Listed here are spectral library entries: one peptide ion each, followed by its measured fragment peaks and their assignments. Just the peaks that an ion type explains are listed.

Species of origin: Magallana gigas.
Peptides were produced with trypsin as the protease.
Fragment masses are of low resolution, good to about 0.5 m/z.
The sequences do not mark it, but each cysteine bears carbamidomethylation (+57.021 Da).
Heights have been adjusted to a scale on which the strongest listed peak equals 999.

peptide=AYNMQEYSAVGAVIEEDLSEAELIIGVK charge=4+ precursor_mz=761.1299
(303.4 61) y3
(416.4 136) y4
(529.5 115) y5
(579.5 153) b10²⁺
(608.4 112) b5
(642.5 136) y6
(643.5 207) b12²⁺
(693.0 225) b13²⁺
(737.5 61) b6
(771.7 114) y7
(814.1 98) b15²⁺
(829.8 557) y15²⁺
(842.6 57) y8
(879.3 349) y16²⁺
(914.7 229) y17²⁺
(943.3 999) y18²⁺
(992.8 203) y19²⁺ or b18²⁺
(1036.3 63) b19²⁺
(1041.5 77) b9-NH3
(1058.6 239) b9
(1059.5 165) b9 M+1
(1072.0 49) y21²⁺
(1157.6 55) b10
Certainty: 99%